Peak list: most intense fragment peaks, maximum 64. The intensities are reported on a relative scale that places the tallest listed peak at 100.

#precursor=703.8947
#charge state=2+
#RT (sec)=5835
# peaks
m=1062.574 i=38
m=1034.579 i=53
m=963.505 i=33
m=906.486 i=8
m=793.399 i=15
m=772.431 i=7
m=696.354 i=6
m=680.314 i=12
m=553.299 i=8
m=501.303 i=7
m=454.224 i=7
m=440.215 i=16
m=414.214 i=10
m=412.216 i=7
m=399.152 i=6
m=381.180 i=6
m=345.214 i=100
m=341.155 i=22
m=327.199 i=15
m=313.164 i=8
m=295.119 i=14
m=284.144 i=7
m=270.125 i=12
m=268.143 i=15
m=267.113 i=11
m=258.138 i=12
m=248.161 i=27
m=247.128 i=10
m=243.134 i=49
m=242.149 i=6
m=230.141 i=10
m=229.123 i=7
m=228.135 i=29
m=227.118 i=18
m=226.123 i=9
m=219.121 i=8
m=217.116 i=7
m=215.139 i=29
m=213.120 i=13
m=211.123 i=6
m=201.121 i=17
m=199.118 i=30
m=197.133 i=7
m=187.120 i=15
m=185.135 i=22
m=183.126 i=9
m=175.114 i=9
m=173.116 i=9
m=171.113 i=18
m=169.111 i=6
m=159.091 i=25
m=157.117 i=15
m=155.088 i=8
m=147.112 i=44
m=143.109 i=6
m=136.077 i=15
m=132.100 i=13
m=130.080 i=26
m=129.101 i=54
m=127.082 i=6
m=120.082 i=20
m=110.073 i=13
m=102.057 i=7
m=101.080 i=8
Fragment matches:
  345.214 y3
  129.101 y1-H2O
  1034.579 a9
  147.112 y1
  1062.574 b9
  963.505 b8
  248.161 y2
  159.091 Imm-W
  268.143 b2
  327.199 y3-H2O
  793.399 b6
  680.314 b5
  906.486 b7
  102.057 Imm-E
  501.303 y5
  454.224 b3
Assignment: (-17.03)-QRWPELIGVPTK (99%)
Mods: cyclisation to pyroglutamate on the N-terminus; Precursor error: +2.2 ppm; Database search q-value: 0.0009; Organism: Solanum tuberosum; Measured neutral mass: 1405.775 Da; Residues whose order the peaks leave open: Q1-R2, P4-E5

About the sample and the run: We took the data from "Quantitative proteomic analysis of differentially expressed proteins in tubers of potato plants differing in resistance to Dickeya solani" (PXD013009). The sample was prepared from Solanum tuberosum. Sample details: material: tuber tissue. enzyme=trypsin. The mass spectrometer used for acquisition was Q Exactive.